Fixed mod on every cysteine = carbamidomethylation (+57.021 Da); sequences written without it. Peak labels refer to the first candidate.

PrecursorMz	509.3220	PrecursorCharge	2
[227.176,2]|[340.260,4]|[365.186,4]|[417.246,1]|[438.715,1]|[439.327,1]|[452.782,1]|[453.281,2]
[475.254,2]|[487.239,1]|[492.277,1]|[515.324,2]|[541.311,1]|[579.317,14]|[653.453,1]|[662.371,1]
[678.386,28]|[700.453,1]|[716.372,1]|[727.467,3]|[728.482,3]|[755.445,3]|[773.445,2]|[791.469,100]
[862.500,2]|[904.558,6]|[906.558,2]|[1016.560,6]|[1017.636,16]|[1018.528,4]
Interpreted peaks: 791.469 is y6, 678.386 is y5, 1017.636 is p, 579.317 is y4, 904.558 is y7, 340.260 is b3, 365.186 is y3, 727.467 is y6-CH4SO, 227.176 is b2, 452.782 is y7²⁺, 439.327 is b4, 653.453 is b5
Shortlist: {"LILVK(hib)M(ox)AK": 0.90}
Error: -0.9 ppm
Matched intensity: 83%
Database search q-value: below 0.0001

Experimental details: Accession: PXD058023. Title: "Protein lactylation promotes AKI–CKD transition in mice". The biological material was derived from Mus musculus. Kidney tissue ground in liquid nitrogen and lysed in 8 M urea with deacetylase inhibitors (NAM, TSA). Proteins reduced with DTT, alkylated with iodoacetamide and digested with trypsin. Lactyl-lysine peptides enriched, analysed by LC-MS/MS on a timsTOF Pro. Conditions of this sample: material: kidney. Digestion: trypsin. The instrument in this experiment was timsTOF Pro. Fragment peaks have been charge-reduced to 1+ wherever their charge could be determined.